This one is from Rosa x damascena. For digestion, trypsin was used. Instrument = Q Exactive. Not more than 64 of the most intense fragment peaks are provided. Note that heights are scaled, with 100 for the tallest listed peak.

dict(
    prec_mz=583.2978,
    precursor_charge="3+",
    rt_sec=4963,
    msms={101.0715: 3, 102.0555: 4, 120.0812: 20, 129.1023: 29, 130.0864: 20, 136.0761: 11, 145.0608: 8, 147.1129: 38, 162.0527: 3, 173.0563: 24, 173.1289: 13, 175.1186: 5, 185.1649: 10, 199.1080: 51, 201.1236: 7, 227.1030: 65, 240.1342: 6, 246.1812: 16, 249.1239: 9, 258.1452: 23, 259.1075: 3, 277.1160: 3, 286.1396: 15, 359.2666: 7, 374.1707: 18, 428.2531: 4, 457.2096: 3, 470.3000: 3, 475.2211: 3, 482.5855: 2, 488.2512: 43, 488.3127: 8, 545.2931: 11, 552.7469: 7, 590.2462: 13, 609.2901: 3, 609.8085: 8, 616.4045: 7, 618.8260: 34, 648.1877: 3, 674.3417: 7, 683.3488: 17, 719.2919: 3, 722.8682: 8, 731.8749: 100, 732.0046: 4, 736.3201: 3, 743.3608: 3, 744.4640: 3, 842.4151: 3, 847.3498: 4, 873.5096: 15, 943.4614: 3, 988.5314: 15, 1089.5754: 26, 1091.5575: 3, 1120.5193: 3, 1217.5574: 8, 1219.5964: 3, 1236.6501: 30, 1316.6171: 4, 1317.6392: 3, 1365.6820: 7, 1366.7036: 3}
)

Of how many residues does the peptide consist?
Number of residues: 15.

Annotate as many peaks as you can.
147.11 (y1), 246.18 (y2), 359.27 (y3), 488.31 (y4), 616.40 (y5), 744.46 (y6), 873.51 (y7), 988.53 (y8), 1089.58 (y9), 545.29 (y9^2), 1236.65 (y10), 618.83 (y10^2), 1365.68 (y11), 683.35 (y11^2), 731.87 (y12^2), 488.25 (y12^3), 173.06 (b2), 286.14 (b3), 129.10 (y1-H2O), 130.09 (y1-NH3), 470.30 (y4-H2O), 428.25 (y7-H2O^2), 674.34 (y11-H2O^2), 722.87 (y12-H2O^2), 145.06 (a2), 258.15 (a3), 199.11 (internal PE-CO), 227.10 (internal PE), 249.12 (internal FT), 259.11 (internal EF-H2O), 277.12 (internal EF), 374.17 (internal PEF), 475.22 (internal PEFT), 590.25 (internal PEFTD), 719.29 (internal PEFTDE), 101.07 (Imm-Q), 102.06 (Imm-E), 120.08 (Imm-F)

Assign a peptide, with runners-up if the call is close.
DGLPEFTDEQKELVK
Confidence in the match: firm
Lower-ranked matches: -